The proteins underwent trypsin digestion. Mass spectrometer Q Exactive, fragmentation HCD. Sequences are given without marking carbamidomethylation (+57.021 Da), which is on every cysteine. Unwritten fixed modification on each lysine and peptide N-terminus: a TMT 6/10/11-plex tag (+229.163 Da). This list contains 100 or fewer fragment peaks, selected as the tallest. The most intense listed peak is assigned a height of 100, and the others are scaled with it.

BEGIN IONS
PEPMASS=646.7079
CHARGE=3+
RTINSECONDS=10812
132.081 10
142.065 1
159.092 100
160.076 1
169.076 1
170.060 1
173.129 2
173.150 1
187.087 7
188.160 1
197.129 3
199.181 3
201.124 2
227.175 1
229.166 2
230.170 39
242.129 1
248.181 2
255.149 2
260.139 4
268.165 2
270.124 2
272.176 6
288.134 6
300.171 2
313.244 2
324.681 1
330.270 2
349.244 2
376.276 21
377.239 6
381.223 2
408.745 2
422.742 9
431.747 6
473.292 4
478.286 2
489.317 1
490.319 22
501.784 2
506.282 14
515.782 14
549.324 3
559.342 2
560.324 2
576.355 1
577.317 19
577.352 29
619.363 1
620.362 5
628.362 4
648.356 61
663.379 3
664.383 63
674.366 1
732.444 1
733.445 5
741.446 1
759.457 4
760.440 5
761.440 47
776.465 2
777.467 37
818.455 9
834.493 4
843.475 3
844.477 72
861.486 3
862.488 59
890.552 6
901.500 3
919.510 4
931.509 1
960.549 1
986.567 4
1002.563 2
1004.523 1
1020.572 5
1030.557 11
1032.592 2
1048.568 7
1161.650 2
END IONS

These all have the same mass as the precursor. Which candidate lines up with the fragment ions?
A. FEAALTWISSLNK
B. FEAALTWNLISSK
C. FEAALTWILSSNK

C (FEAALTWILSSNK). Matched b and y ions stand at 12 for A, 9 for B and 14 for C.

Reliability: 99%
Labelled peaks: {"159.092": "W immonium", "844.477": "b6-H2O", "664.383": "y4", "648.356": "b4", "862.488": "b6", "761.440": "b5", "230.170": "whole tag", "777.467": "y5", "577.352": "y3", "490.319": "y2", "376.276": "y1", "577.317": "b3", "506.282": "b2", "1030.557": "b7-H2O", "1048.568": "b7", "272.176": "internal WI-CO", "890.552": "y6", "288.134": "internal TW", "377.239": "b1", "733.445": "a5", "620.362": "a4", "760.440": "y5-NH3", "1020.572": "a7", "834.493": "a6", "759.457": "y5-H2O", "260.139": "internal TW-CO", "473.292": "y2-NH3", "549.324": "a3", "199.181": "internal IL-CO", "478.286": "a2", "349.244": "a1", "559.342": "y3-H2O", "201.124": "internal LS", "560.324": "y3-NH3", "173.129": "internal LS-CO", "270.124": "internal TW-H2O", "1161.650": "b8", "300.171": "internal WI", "227.175": "internal IL"}